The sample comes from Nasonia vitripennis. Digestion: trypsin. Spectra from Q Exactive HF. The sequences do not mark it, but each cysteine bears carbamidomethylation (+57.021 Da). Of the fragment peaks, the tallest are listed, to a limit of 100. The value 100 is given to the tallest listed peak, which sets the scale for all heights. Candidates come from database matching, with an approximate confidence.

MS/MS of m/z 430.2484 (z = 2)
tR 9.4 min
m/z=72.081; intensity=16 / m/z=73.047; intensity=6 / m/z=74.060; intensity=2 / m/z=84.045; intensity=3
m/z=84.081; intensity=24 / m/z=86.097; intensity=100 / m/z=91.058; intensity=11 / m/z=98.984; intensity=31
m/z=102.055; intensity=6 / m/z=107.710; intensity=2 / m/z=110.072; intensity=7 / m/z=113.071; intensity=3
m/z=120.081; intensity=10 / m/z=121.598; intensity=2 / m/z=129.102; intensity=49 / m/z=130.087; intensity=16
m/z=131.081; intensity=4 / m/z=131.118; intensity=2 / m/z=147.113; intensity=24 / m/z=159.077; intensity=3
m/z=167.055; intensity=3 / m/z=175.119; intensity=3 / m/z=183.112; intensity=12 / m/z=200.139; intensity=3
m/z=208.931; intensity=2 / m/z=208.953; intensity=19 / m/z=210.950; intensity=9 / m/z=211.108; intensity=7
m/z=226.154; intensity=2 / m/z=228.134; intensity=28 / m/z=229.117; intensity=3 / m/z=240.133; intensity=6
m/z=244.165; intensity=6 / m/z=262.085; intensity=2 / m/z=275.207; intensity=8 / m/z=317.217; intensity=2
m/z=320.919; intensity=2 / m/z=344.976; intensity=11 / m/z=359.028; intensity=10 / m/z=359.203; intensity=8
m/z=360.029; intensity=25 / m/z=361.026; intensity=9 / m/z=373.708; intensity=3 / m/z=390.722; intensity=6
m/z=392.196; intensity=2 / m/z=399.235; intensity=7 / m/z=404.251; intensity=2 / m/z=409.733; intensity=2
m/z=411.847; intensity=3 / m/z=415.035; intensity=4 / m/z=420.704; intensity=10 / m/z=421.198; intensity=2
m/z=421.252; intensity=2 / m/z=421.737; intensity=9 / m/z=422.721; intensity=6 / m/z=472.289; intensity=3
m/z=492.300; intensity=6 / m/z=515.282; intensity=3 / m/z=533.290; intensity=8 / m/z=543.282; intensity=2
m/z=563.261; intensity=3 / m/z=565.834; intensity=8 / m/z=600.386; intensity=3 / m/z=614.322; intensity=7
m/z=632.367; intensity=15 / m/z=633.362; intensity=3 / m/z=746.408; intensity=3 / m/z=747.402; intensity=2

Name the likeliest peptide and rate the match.
1) LNVEEKK	99%

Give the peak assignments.
72.081 -> Imm-V, 84.045 -> Imm-E-H2O, 84.081 -> Imm-K-NH3, 86.097 -> Imm-L/I, 102.055 -> Imm-E, 129.102 -> y1-H2O, 130.087 -> y1-NH3, 147.113 -> y1, 200.139 -> a2, 211.108 -> b2-NH3, 228.134 -> b2, 275.207 -> y2, 373.708 -> y6^2, 404.251 -> y3, 421.737 -> prec-NH3^2, 515.282 -> y4-H2O, 533.290 -> y4, 632.367 -> y5, 746.408 -> y6

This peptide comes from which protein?
Rasputin (A0A7M7QVV0), residues 538 to 544; the same sequence is also encoded elsewhere (other genes: 1).

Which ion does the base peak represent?
The m/z 86.097 peak is Imm-L/I, meaning the immonium ion of leucine or isoleucine.

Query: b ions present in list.
b2.